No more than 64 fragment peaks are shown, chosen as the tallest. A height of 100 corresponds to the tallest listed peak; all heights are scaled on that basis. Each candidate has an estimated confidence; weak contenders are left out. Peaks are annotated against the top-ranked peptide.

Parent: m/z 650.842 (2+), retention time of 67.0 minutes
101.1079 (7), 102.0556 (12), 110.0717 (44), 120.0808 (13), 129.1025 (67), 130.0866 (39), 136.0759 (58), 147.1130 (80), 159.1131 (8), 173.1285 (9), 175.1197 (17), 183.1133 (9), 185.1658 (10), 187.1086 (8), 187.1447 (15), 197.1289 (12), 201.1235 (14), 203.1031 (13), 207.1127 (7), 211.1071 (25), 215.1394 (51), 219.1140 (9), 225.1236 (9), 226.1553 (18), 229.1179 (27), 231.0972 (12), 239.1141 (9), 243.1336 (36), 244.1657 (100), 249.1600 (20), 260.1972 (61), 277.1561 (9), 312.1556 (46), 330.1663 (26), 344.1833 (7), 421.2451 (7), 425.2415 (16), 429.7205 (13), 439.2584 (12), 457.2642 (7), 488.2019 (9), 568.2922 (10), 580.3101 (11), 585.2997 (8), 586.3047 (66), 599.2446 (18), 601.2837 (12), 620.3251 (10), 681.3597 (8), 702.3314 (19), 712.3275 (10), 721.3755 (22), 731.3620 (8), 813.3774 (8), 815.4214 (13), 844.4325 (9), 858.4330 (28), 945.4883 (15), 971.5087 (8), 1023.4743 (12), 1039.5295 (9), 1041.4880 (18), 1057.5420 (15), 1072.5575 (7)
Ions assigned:
147.1130	y1
260.1972	y2
620.3251	y6
721.3755	y7
858.4330	y8
429.7205	y8++
971.5087	y9
1072.5575	y10
229.1179	b2
330.1663	b3
580.3101	b5
681.3597	b6
1041.4880	b10
129.1025	y1-H2O
130.0866	y1-NH3
211.1071	b2-H2O
312.1556	b3-H2O
425.2415	b4-H2O
1023.4743	b10-H2O
102.0556	a1
201.1235	a2
187.1447	internal-TL-CO
197.1289	internal-TL-H2O
203.1031	internal-TT
215.1394	internal-TL
239.1141	internal-HT
101.1079	imm K
110.0717	imm H
Rank 1: (ac)-SVTLHTTSGDIK (prob. 0.99)
Modified residues: acetylation on the N-terminus; Chemical formula: C55H93N15O21; Intensity explained: 53%; Bonds covered: 7 of 11; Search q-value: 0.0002; Organism: Caenorhabditis elegans; Measured neutral mass: 1299.669 Da; Stretches of unproven order: S1-V2, T7-D10
Apparently also in the isolation window: ELLTLEDKDPK (2+), giving b2 243.1336, y2 244.1657, b4 457.2642, y6 731.3620, y8 945.4883, b9 1057.5420

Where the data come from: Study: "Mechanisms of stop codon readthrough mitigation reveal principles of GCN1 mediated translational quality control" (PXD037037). Species listed for the study: Caenorhabditis elegans and Homo sapiens. Enzymatic digestion was performed using trypsin. Setup: Q Exactive HF, HCD.